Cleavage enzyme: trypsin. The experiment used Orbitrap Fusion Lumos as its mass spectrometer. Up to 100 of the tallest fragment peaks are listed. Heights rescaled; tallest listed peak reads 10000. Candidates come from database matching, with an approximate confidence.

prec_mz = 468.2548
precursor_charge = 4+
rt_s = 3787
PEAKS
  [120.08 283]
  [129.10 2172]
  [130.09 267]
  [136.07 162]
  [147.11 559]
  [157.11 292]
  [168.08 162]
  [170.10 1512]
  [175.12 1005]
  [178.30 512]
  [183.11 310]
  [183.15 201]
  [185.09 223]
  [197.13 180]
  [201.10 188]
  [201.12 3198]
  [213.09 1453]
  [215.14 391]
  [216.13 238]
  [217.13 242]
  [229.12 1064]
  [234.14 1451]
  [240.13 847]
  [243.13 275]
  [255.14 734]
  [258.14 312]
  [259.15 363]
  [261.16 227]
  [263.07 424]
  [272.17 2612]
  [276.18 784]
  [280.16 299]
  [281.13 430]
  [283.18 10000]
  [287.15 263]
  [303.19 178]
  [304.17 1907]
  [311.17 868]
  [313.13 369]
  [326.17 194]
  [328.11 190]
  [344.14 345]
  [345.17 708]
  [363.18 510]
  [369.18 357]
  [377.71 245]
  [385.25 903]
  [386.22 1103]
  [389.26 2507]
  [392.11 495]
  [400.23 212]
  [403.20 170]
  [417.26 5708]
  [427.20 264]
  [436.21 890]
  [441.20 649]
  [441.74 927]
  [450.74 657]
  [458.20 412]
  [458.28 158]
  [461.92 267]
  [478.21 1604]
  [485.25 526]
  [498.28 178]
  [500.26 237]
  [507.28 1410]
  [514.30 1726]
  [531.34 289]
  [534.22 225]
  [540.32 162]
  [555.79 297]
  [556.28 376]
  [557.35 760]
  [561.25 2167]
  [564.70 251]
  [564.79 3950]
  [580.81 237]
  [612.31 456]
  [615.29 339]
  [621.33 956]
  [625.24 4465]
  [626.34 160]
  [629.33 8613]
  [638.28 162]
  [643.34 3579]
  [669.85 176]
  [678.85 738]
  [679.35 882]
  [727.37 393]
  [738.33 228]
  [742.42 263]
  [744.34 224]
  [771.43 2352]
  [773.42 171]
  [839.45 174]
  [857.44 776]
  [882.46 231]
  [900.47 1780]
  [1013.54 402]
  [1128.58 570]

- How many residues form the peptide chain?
  Peptide length = 15 residues.

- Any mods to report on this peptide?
  Negative.

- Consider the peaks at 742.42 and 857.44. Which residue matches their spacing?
  The gap is 115.02, which matches aspartate (D), residue mass 115.03.

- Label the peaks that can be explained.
  b5 = 629.33, b3 = 417.26, y9^2 = 564.79, y5 = 643.34, int. DI-28 = 201.12, y2 = 272.17, a3 = 389.26, y6 = 771.43, b2 = 304.17, y7 = 900.47, y4 = 514.30, int. PD = 213.09, y8^2 = 507.28, y6^2 = 386.22, int. DI = 229.12, y1 = 175.12, y10^2 = 621.33, y7-18^2 = 441.74, y3 = 385.25, b11^2+i = 679.35, int. EK-18 = 240.13, a2 = 276.18, b7 = 857.44, b11^2 = 678.85, y2-17 = 255.14, y7^2 = 450.74, int. PDID = 441.20, y9 = 1128.58, y12^3 = 485.25, b5-17 = 612.31, y8 = 1013.54, y12^2 = 727.37, int. LE-28 = 215.14, y9-17^2 = 556.28, int. DID = 344.14, int. EK = 258.14, y9-18^2 = 555.79, y1-18 = 157.11, F immonium = 120.08, int. LE = 243.13, b6 = 742.42, b2-17 = 287.15, y6-17^2 = 377.71, y7-18 = 882.46, int. FL = 261.16, int. PD-28 = 185.09, b3-17 = 400.23, int. LPD = 326.17, y8-18^2 = 498.28, b11-18^2 = 669.85

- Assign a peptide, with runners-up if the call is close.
  RFLPDIDLEKEEIPR (0.99)

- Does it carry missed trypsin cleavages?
  Uncut after R1 and K10; total 2.

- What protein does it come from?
  Transitional endoplasmic reticulum ATPase (HNP85_001613, A0A8T4H7K9), residues 455 to 469; the same sequence is also encoded elsewhere (other genes: 9).

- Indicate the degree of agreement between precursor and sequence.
  The calculated m/z equals 468.2572; accordingly, the error equals -5.1 ppm.

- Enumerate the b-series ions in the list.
  b2, b3, b5, b6, b7 and b11.